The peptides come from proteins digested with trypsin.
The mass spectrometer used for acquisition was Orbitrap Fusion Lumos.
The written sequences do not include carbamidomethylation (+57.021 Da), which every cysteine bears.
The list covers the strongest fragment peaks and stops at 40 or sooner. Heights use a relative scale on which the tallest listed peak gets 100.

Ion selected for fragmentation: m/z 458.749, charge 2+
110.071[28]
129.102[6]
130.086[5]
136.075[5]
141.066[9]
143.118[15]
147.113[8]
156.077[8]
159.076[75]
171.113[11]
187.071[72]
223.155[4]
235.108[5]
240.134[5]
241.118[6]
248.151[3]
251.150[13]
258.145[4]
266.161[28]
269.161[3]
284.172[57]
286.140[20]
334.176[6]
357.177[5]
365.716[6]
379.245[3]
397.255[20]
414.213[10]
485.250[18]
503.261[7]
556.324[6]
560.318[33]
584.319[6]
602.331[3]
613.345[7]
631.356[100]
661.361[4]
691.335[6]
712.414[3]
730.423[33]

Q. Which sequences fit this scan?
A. DAVAYLHK [high, 99%]

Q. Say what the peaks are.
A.
| m/z | ion |
|---|---|
| 110.071 | imm(H) |
| 129.102 | y1-H2O+ |
| 130.086 | y1-NH3+ |
| 136.075 | imm(Y) |
| 143.118 | int(AV-CO) |
| 147.113 | y1+ |
| 159.076 | a2+ |
| 171.113 | int(AV) |
| 187.071 | b2+ |
| 223.155 | int(LH-CO) |
| 235.108 | int(AY) |
| 251.150 | int(LH) |
| 258.145 | a3+ |
| 266.161 | y2-H2O+ |
| 284.172 | y2+ |
| 286.140 | b3+ |
| 334.176 | int(VAY) |
| 357.177 | b4+ |
| 365.716 | y6++ |
| 379.245 | y3-H2O+ |
| 397.255 | y3+ |
| 414.213 | int(YLH) |
| 485.250 | int(AYLH) |
| 560.318 | y4+ |
| 631.356 | y5+ |
| 730.423 | y6+ |

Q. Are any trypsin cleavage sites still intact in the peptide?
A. It has none.